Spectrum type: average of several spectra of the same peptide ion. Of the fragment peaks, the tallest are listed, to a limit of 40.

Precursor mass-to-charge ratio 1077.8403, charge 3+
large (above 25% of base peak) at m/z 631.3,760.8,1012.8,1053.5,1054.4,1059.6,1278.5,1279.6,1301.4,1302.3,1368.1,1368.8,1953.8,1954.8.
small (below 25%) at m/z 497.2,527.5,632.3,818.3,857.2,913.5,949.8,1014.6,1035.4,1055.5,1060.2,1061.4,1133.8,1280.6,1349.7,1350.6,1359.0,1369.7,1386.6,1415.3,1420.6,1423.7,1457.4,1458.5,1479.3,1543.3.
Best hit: PVTAQPKEDEEEEDDVAAPKPPVEPEEEK
Probability correct: 90%
Chemical formula: C138H215N33O56
Theoretical neutral mass: 3230.4990 Da
Taxon: Rattus norvegicus
Fragment assignments:
y24++	1368.1
y9	1053.5
y11	1278.5
y9 13C	1054.4
y11 13C	1279.6
b24++	1301.4
y27+++	1012.8
y5	631.3
b18	1953.8
y14++	760.8
b18 13C	1954.8
y19-H2O++	1060.2
b15++	857.2
y15++	818.3
y9++	527.5
y9-H2O	1035.4
b5	497.2
b28++	1543.3
y5 13C	632.3
y12	1349.7
y20++	1133.8
y13	1420.6

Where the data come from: Species: Rattus norvegicus. Peptide fragmentation: CID. Fragment m/z values are accurate only to about 0.5.